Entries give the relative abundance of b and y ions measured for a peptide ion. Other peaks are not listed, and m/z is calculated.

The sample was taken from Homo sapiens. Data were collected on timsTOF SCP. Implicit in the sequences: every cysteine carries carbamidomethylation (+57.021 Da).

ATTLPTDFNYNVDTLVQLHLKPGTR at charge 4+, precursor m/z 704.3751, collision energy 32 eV
m/z 739.428, Int. 100 (y13(2+))
m/z 274.140, Int. 89 (b3)
m/z 430.241, Int. 75 (y4)
m/z 788.962, Int. 66 (y14(2+))
m/z 671.420, Int. 64 (y6)
m/z 681.914, Int. 58 (y12(2+))
m/z 525.314, Int. 50 (y9(2+))
m/z 1115.584, Int. 49 (y19(2+))
m/z 484.277, Int. 49 (b5)
m/z 1148.690, Int. 49 (y10)
m/z 631.391, Int. 48 (y11(2+))
m/z 558.336, Int. 39 (y5)
m/z 387.224, Int. 38 (b4)
m/z 984.537, Int. 37 (y17(2+))
m/z 845.984, Int. 32 (y15(2+))
m/z 927.515, Int. 28 (y16(2+))
m/z 1124.526, Int. 28 (b10)
m/z 921.563, Int. 22 (y8)
m/z 1238.569, Int. 20 (b11)
m/z 808.479, Int. 9 (y7)
m/z 961.463, Int. 9 (b9)
m/z 574.849, Int. 5 (y10(2+))
m/z 1049.621, Int. 5 (y9)
m/z 700.351, Int. 4 (b7)

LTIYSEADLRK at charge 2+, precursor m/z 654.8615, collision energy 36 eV
m/z 818.437, Int. 100 (y7)
m/z 981.500, Int. 64 (y8)
m/z 303.214, Int. 59 (y2)
m/z 531.325, Int. 42 (y4)
m/z 602.362, Int. 40 (y5)
m/z 731.405, Int. 39 (y6)
m/z 1094.584, Int. 32 (y9)

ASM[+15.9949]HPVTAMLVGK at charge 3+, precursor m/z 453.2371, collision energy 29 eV
m/z 370.673, Int. 100 (b7(2+))
m/z 416.287, Int. 63 (y4)
m/z 942.417, Int. 59 (b9)
m/z 618.364, Int. 57 (y6)
m/z 740.340, Int. 56 (b7)
m/z 303.203, Int. 53 (y3)
m/z 915.533, Int. 50 (y9)
m/z 639.292, Int. 49 (b6)
m/z 719.412, Int. 49 (y7)
m/z 540.224, Int. 47 (b5)
m/z 811.377, Int. 36 (b8)
m/z 818.480, Int. 34 (y8)

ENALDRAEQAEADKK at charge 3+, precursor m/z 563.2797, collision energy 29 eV
m/z 630.813, Int. 100 (y11(2+))
m/z 687.355, Int. 62 (y12(2+))
m/z 722.873, Int. 44 (y13(2+))
m/z 461.272, Int. 36 (y4)
m/z 590.314, Int. 36 (y5)
m/z 661.352, Int. 32 (y6)
m/z 315.130, Int. 25 (b3)
m/z 779.895, Int. 24 (y14(2+))
m/z 789.410, Int. 21 (y7)
m/z 573.299, Int. 16 (y10(2+))
m/z 275.208, Int. 13 (y2)
m/z 331.179, Int. 11 (y6(2+))
m/z 390.235, Int. 10 (y3)
m/z 771.363, Int. 9 (b14(2+))
m/z 899.422, Int. 9 (b8)
m/z 244.093, Int. 9 (b2)
m/z 428.214, Int. 9 (b4)
m/z 395.209, Int. 8 (y7(2+))
m/z 918.453, Int. 7 (y8)
m/z 495.249, Int. 6 (y9(2+))
m/z 295.661, Int. 6 (y5(2+))
m/z 549.762, Int. 6 (b10(2+))
m/z 514.244, Int. 5 (b9(2+))
m/z 459.730, Int. 5 (y8(2+))
m/z 699.342, Int. 5 (b6)
m/z 770.379, Int. 4 (b7)
m/z 450.215, Int. 4 (b8(2+))
m/z 707.316, Int. 4 (b13(2+))
m/z 1298.597, Int. 4 (b12)
m/z 614.284, Int. 3 (b11(2+))
m/z 385.693, Int. 3 (b7(2+))
m/z 1027.480, Int. 3 (b9)
m/z 543.241, Int. 3 (b5)
m/z 1227.560, Int. 3 (b11)
m/z 1260.618, Int. 3 (y11)
m/z 1098.517, Int. 2 (b10)
m/z 989.490, Int. 2 (y9)

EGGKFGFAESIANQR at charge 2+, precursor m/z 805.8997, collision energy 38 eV
m/z 923.426, Int. 100 (b9)
m/z 372.188, Int. 90 (b4)
m/z 601.342, Int. 63 (y5)
m/z 417.220, Int. 52 (y3)
m/z 888.453, Int. 52 (y8)
m/z 488.258, Int. 50 (y4)
m/z 519.256, Int. 50 (b5)
m/z 794.383, Int. 46 (b8)
m/z 723.346, Int. 42 (b7)
m/z 817.416, Int. 42 (y7)
m/z 576.278, Int. 42 (b6)
m/z 688.374, Int. 33 (y6)
m/z 1092.543, Int. 18 (y10)

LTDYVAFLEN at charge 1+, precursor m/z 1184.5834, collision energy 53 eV
m/z 663.335, Int. 100 (b6)
m/z 923.487, Int. 97 (b8)
m/z 522.256, Int. 96 (y4)
m/z 592.298, Int. 82 (b5)
m/z 810.403, Int. 78 (b7)
m/z 593.293, Int. 74 (y5)
m/z 375.187, Int. 73 (y3)
m/z 692.361, Int. 65 (y6)
m/z 1052.530, Int. 55 (b9)

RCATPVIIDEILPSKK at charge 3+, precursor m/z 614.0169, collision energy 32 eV
m/z 513.774, Int. 100 (b9(2+))
m/z 521.811, Int. 95 (y9(2+))
m/z 572.377, Int. 81 (y5)
m/z 798.429, Int. 80 (b7)
m/z 685.345, Int. 78 (b6)
m/z 459.293, Int. 61 (y4)
m/z 685.461, Int. 56 (y6)
m/z 489.224, Int. 43 (b4)

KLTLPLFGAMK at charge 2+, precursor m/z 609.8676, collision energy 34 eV
m/z 763.417, Int. 100 (y7)
m/z 876.501, Int. 75 (y8)
m/z 349.190, Int. 73 (y3)
m/z 406.212, Int. 50 (y4)
m/z 553.371, Int. 47 (b5)
m/z 242.186, Int. 45 (b2)
m/z 1072.622, Int. 45 (b10)
m/z 666.364, Int. 43 (y6)
m/z 666.455, Int. 41 (b6)
m/z 456.318, Int. 38 (b4)
m/z 553.280, Int. 38 (y5)
m/z 977.549, Int. 37 (y9)
m/z 278.153, Int. 22 (y2)

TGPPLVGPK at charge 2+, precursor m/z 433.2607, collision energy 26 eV
m/z 610.392, Int. 100 (y6)
m/z 400.255, Int. 76 (y4)
m/z 301.187, Int. 65 (y3)
m/z 707.445, Int. 59 (y7)
m/z 764.466, Int. 51 (y8)
m/z 466.266, Int. 50 (b5)
m/z 513.340, Int. 49 (y5)

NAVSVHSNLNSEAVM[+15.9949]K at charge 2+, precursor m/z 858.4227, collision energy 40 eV
m/z 393.217, Int. 100 (y3)
m/z 471.256, Int. 75 (b5)
m/z 608.315, Int. 69 (b6)
m/z 695.347, Int. 67 (b7)
m/z 464.254, Int. 65 (y4)
m/z 372.188, Int. 65 (b4)
m/z 285.156, Int. 61 (b3)
m/z 1422.697, Int. 20 (b14)

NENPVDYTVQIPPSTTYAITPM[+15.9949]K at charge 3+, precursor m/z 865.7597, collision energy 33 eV
m/z 661.837, Int. 100 (y12(2+))
m/z 782.408, Int. 80 (y14(2+))
m/z 613.310, Int. 73 (y11(2+))
m/z 718.379, Int. 65 (y13(2+))
m/z 244.093, Int. 55 (b2)
m/z 669.284, Int. 53 (b6)
m/z 933.395, Int. 52 (b8)
m/z 391.201, Int. 50 (y3)
m/z 832.347, Int. 45 (b7)
m/z 1160.522, Int. 44 (b10)
m/z 554.257, Int. 41 (b5)
m/z 676.370, Int. 30 (y6)
m/z 839.433, Int. 30 (y7)
m/z 358.136, Int. 28 (b3)
m/z 455.188, Int. 24 (b4)
m/z 492.249, Int. 20 (y4)
m/z 1273.606, Int. 20 (b11)
m/z 605.333, Int. 19 (y5)
m/z 1322.666, Int. 12 (y12)

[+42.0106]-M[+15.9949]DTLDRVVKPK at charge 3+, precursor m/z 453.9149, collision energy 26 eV
m/z 585.846, Int. 100 (y10(2+))
m/z 372.261, Int. 26 (y3)
m/z 528.332, Int. 25 (y9(2+))
m/z 477.808, Int. 15 (y8(2+))
m/z 363.753, Int. 15 (y6(2+))
m/z 244.166, Int. 12 (y2)
m/z 471.329, Int. 11 (y4)
m/z 570.397, Int. 10 (y5)
m/z 726.498, Int. 10 (y6)
m/z 841.525, Int. 9 (y7)
m/z 421.266, Int. 6 (y7(2+))
m/z 406.128, Int. 1 (b3)